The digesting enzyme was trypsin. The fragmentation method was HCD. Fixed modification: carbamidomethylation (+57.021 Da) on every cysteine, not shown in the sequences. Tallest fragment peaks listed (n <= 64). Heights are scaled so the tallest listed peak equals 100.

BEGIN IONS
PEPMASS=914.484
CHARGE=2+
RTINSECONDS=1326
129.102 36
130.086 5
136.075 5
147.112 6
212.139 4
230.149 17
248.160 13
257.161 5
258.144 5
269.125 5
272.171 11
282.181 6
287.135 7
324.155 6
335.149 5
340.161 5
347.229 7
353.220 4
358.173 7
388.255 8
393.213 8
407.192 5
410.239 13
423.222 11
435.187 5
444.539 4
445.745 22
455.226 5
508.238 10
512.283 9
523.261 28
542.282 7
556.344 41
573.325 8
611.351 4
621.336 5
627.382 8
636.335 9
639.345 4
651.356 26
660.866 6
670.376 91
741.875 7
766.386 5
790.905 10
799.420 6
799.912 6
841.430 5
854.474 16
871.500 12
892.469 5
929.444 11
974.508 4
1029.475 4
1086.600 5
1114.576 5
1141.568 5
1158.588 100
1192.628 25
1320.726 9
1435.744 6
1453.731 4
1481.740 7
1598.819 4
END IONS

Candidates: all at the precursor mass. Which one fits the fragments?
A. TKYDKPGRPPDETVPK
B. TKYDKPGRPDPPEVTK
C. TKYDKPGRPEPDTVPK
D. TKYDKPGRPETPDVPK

B
b and y ion matches: 13 for A, 19 for B, 12 for C and 12 for D.

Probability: 99%
Peak identities:
ion	m/z
y1-H2O	129.102
y1-NH3	130.086
immonium Y	136.075
y1	147.112
b2-H2O	212.139
b2	230.149
y2	248.160
PPE internal	324.155
y3	347.229
b3	393.213
KYD internal	407.192
PPEV internal	423.222
b4	508.238
PGRPD internal	523.261
y5	573.325
b5	636.335
y12 2+	660.866
y6	670.376
b14 2+	790.905
y14 2+	799.912
b15 2+	841.430
b10-NH3	1141.568
b10	1158.588
y11	1192.628
y12	1320.726
y13	1435.744
b13	1481.740
y14	1598.819